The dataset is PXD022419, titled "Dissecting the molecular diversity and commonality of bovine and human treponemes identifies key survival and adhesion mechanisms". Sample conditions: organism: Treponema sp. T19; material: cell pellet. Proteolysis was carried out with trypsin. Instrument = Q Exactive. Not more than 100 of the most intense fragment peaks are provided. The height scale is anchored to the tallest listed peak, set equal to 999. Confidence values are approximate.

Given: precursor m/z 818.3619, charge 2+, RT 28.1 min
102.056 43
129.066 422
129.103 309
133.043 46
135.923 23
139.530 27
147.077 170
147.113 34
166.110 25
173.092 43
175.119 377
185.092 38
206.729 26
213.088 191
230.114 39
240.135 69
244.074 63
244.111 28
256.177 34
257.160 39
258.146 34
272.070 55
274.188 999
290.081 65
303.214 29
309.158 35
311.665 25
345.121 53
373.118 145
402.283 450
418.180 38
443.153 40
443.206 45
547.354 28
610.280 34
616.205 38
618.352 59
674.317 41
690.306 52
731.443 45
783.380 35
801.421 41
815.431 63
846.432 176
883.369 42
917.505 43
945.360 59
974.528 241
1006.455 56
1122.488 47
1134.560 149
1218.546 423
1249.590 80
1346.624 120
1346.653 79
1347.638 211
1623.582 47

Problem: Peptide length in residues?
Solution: Its length is 14 residues.

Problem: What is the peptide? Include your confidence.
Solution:
- EC[Carbamidomethyl]PDC[Carbamidomethyl]GGELTDVRK | very strong, 99%

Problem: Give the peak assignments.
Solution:
402.283  y3
129.103  y1-H2O
974.528  y9
1134.560  y10
373.118  int(C[Carbamidomethyl]PD)
1249.590  y11
290.081  b2
618.352  y5
272.070  b2-H2O
133.043  Imm-C(cam)
731.443  y6
102.056  a1
917.505  y8
616.205  int(PDC[Carbamidomethyl]GGE)
147.113  y1
303.214  y2

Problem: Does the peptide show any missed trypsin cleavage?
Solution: The sequence shows 1: after R13.